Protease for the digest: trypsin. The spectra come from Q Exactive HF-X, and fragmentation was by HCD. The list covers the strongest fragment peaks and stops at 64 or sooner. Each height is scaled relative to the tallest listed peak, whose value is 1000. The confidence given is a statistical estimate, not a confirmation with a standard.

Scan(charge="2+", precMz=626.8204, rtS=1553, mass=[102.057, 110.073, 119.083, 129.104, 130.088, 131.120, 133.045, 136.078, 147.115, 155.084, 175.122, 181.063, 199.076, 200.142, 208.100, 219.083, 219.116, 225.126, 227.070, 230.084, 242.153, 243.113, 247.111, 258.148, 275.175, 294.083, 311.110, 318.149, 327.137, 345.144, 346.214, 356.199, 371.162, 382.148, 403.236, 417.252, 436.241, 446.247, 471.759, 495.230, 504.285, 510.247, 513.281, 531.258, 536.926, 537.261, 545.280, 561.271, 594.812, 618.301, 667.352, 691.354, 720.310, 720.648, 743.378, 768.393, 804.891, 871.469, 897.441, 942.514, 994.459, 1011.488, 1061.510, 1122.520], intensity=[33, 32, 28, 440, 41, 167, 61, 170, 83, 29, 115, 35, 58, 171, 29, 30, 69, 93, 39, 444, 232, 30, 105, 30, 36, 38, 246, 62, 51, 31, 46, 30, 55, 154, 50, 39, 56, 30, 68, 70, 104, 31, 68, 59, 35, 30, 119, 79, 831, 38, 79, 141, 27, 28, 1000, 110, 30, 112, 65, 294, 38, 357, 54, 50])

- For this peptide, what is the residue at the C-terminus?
  The residue is lysine (K).

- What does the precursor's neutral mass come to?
  The calculation (m/z − 1.00728) × 2 returns 1251.626 Da.

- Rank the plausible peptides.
  IQNETYSAAQK (99%)

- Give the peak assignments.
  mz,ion
102.057,imm(E)
129.104,y1-18
130.088,y1-17
136.078,imm(Y)
147.115,y1
225.126,b2-17
242.153,b2
258.148,y2-17
275.175,y2
327.137,NET-18 internal
345.144,NET internal
346.214,y3
356.199,b3
417.252,y4
504.285,y5
561.271,y10-18^2
667.352,y6
768.393,y7
897.441,y8
994.459,y9-17
1011.488,y9
1122.520,y10-17

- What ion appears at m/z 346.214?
  The m/z 346.214 peak is y3, meaning the last 3 residues (AQK), charge 1+.

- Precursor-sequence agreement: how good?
  Theory gives m/z 626.8120; the error is then +13.3 ppm.

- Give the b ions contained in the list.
  b2 and b3.